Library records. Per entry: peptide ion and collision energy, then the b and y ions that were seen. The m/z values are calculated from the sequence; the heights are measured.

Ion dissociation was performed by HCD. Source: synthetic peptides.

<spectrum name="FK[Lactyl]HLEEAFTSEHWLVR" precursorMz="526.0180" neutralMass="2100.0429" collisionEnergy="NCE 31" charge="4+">
<mzs>175.119 243.131 274.187 286.145 287.179 299.671 348.192 355.708 364.192 387.271 392.205 420.230 428.714 463.746 464.232 485.251 510.240 514.270 537.766 573.351 585.293 587.804 598.335 623.322 651.999 687.844 696.328 710.410 727.377 752.365 808.907 839.452 856.420 877.436 926.484 927.457 1027.532 1074.526 1174.600 1245.637</mzs>
<intensities>57 25 20 2 1 3 69 43 40 41 4 35 33 41 36 100 6 88 1 87 6 74 17 50 10 23 2 36 24 10 3 12 15 1 36 43 25 4 5 10</intensities>
<ann>"y1" "b5+++" "y2" "b6+++" "y4++" "b4++" "b2" "y5++" "b5++" "y3" "y9+++" "y6++" "b6++" "y7++" "b7++" "b3" "b12+++" "y8++" "b8++" "y4" "y14+++" "y9++" "b4" "y10++" "y15+++" "y11++" "b11++" "y5" "b5" "y12++" "y13++" "y6" "b6" "y14++" "y7" "b7" "y8" "b8" "y9" "y10"</ann>
</spectrum>

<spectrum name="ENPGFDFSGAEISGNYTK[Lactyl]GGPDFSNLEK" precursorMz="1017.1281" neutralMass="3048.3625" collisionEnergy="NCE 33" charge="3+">
<mzs>147.113 244.093 276.155 389.239 475.235 503.282 590.314 737.383 807.331 852.410 894.363 949.463 1006.484 1022.450 1063.505 1151.464 1263.622 1364.669 1785.829</mzs>
<intensities>14 13 13 4 4 15 20 20 4 8 4 22 36 5 100 8 30 24 5</intensities>
<ann>"y1" "b2" "y2" "y3" "y8++" "y4" "y5" "y6" "b7" "y7" "b8" "y8" "y9" "b19++" "y10" "b11" "y11" "y12" "y16"</ann>
</spectrum>

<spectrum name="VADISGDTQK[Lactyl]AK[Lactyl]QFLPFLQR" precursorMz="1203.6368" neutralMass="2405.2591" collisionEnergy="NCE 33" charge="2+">
<mzs>171.113 175.119 286.140 303.178 399.224 416.262 486.256 543.277 563.330 658.304 660.377 660.383 759.352 760.435 773.467 887.411 920.535 1048.594 1087.527 1158.564 1248.710 1319.747 1358.680 1486.738 1519.863 1633.807 1647.922 1748.969 1863.996 1921.018 1991.012</mzs>
<intensities>4 10 23 9 3 8 2 1 4 2 100 100 2 1 22 3 19 23 3 2 22 30 1 1 14 1 6 5 2 4 1</intensities>
<ann>"b2" "y1" "b3" "y2" "b4" "y3" "b5" "b6" "y4" "b7" "y10++" "y5" "b8" "y11++" "y6" "b9" "y7" "y8" "b10" "b11" "y9" "y10" "b12" "b13" "y11" "b14" "y12" "y13" "y14" "y15" "b17"</ann>
</spectrum>